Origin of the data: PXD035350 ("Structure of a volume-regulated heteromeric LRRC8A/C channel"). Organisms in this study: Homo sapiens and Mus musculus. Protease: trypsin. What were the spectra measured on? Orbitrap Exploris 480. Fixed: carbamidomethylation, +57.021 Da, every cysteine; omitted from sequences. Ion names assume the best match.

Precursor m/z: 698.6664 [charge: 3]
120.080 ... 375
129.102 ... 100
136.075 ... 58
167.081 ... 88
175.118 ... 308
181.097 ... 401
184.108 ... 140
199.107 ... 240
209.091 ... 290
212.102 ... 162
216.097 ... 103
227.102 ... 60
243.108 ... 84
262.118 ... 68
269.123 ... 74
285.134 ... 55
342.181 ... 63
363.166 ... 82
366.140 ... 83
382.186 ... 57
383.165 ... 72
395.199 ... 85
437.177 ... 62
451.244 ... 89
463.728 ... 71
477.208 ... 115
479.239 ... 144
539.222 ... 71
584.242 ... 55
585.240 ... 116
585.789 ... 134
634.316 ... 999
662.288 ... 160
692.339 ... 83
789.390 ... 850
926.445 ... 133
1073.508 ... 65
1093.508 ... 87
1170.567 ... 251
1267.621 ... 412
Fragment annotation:
m/z 634.316: y11(2+)
m/z 789.390: y7
m/z 1267.621: y11
m/z 120.080: imm(F)
m/z 175.118: y1
m/z 209.091: b2-H2O
m/z 1170.567: y10
m/z 199.107: a2
m/z 212.102: int(PN)
m/z 662.288: b7-H2O
m/z 479.239: int(PPFH)
m/z 184.108: int(PN-CO)
m/z 585.789: y10(2+)
m/z 926.445: y8
m/z 477.208: b5-H2O
m/z 395.199: y7(2+)
m/z 243.108: int(GNA)
m/z 692.339: y6
m/z 269.123: int(PNG)
m/z 383.165: int(PNGN)
m/z 463.728: y8(2+)
m/z 1073.508: y9
m/z 342.181: int(FPP)
m/z 227.102: b2
m/z 382.186: int(PFH)
m/z 285.134: int(FH)
Assignment: EPPNGNAFPPFHPGTMLDR
Certainty: very likely
Next best: none found
Molecular formula: C94H136N26O27S; Monoisotopic mass: 2092.9789 Da; Explained intensity: 79%